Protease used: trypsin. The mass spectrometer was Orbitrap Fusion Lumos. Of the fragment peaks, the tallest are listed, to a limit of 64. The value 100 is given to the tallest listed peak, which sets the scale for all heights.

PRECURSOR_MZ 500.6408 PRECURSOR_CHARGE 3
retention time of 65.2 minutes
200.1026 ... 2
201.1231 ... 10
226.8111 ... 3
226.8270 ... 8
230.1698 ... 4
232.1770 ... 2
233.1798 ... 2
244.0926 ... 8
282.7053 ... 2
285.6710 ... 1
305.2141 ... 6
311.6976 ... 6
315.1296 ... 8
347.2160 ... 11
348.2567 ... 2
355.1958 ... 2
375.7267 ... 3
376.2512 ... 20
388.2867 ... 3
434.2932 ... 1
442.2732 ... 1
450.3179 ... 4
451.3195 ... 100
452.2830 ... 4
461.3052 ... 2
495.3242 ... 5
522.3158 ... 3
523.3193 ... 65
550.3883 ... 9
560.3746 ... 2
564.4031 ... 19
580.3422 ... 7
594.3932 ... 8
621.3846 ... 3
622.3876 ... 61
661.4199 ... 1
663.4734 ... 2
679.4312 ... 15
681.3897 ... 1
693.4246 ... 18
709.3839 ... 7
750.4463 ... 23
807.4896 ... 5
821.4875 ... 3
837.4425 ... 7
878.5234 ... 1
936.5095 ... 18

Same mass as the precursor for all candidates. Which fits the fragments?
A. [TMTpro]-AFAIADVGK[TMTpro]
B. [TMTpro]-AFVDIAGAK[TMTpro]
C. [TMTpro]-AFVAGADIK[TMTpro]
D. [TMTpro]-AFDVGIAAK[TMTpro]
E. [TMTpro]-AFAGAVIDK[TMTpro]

Answer: C ([TMTpro]-AFVAGADIK[TMTpro]).

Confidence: very strong
Labelled peaks: int. AGA 200.1026; int. GAD 244.0926; y2(2+) 282.7053; cleaved tag 305.2141; int. AGAD 315.1296; a1 348.2567; b1 376.2512; y1-NH3 434.2932; y1 451.3195; a2 495.3242; b2 523.3193; y2 564.4031; a3 594.3932; b3 622.3876; y3-H2O 661.4199; y3 679.4312; b4 693.4246; b5 750.4463; y5 807.4896; b6 821.4875; y6 878.5234; b7 936.5095